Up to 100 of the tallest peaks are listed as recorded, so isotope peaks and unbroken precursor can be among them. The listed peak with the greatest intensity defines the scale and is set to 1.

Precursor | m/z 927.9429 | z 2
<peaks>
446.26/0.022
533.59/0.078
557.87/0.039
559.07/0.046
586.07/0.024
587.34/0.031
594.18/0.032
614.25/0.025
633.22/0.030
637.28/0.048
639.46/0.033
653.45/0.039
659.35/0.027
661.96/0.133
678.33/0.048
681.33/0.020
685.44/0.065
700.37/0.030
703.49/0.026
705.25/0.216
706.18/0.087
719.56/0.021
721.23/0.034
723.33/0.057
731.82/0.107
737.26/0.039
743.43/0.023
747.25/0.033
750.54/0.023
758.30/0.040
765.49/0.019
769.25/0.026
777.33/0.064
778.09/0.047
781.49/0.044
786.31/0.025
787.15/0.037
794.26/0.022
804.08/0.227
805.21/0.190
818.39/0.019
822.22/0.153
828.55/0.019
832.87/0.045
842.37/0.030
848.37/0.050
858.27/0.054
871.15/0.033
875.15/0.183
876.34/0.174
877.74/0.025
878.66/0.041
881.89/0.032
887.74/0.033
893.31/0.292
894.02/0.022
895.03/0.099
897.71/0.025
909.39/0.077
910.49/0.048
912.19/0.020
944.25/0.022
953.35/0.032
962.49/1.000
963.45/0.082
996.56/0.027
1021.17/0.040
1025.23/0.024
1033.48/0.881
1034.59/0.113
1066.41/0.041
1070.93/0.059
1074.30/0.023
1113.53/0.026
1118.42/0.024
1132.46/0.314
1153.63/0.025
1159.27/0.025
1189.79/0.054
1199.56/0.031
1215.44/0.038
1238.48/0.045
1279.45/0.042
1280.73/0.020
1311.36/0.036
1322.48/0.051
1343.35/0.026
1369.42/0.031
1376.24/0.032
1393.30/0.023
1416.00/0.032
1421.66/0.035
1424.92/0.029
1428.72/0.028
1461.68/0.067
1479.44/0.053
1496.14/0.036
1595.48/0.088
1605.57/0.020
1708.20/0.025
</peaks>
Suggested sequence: EGDC[Carbamidomethyl]NFVAPQGFSSVIK
Est. probability: 0.99
Could also be: none
Mods: carbamidomethylation on C4; Chemical formula: C81H123N21O27S; Monoisotopic mass: 1853.8618 Da; Mass error: +5.1 ppm; Explained intensity: 54%; Protein match: Renalase (Rnls, A7RDN6); Residues: 100-116; Order taken from the database: E1-F6, P9-Q10, G11-F12, S14-V15, I16-K17
Annotation: y4 at 446.26 | b5-NH3 at 559.07 | b6-H2O at 705.25 | b6 at 723.33 | y7 at 737.26 | a7 at 794.26 | b7-H2O at 804.08 | b7 at 822.22 | y8-NH3 at 848.37 | b8-H2O at 875.15 | b8 at 893.31 | y9 at 962.49 | y9 M+1 at 963.45 | y10 at 1033.48 | y10 M+1 at 1034.59 | b10 at 1118.42 | y11 at 1132.46 | b12 at 1322.48 | b14-NH3 at 1479.44 | b15 at 1595.48

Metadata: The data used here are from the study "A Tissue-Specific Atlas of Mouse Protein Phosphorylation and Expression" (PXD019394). Origin (species): Mus musculus. Recorded for this sample: run type: fraction series; material: testis; extract: phosphopeptides, SCX-IMAC enrichment; fraction: 6. The peptides result from digestion with trypsin. Instrument: LTQ Orbitrap, CID. Low-resolution MS/MS; allow 0.5 m/z on fragment masses.